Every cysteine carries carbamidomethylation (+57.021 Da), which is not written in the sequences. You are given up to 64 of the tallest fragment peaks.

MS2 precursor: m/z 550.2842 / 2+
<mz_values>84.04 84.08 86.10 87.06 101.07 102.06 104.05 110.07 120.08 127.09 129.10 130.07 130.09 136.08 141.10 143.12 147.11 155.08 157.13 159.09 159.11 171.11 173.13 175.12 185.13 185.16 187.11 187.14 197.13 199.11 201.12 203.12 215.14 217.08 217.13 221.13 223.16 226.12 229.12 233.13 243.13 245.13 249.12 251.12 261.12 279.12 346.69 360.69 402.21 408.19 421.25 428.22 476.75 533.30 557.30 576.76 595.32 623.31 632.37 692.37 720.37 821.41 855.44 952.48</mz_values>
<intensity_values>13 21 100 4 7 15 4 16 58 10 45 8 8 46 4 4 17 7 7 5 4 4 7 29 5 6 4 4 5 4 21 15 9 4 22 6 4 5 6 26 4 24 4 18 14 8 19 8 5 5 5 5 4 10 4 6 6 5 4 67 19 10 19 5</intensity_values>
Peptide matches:
1. FPYPSFSVR (confidence 0.99)
Theoretical neutral mass: 1098.5498 Da | Matched intensity: 36% | Bonds covered: 5 of 8 | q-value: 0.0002 | From protein: Fatty acyl-CoA reductase (A0A7M7GD27) | Protein positions: 362-370 | Organism: Nasonia vitripennis | Stretches of unproven order: S5-V8
Peak identities: 175.12: y1 | 595.32: y5 | 692.37: y6 | 346.69: y6^2+ | 855.44: y7 | 428.22: y7^2+ | 952.48: y8 | 476.75: y8^2+ | 245.13: b2 | 408.19: b3 | 217.13: a2 | 120.08: imm(F) | 136.08: imm(Y)

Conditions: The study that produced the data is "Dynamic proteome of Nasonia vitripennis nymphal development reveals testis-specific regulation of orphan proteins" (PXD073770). This one is from Nasonia vitripennis. Enzyme used for proteolysis: trypsin. Acquired on Q Exactive HF.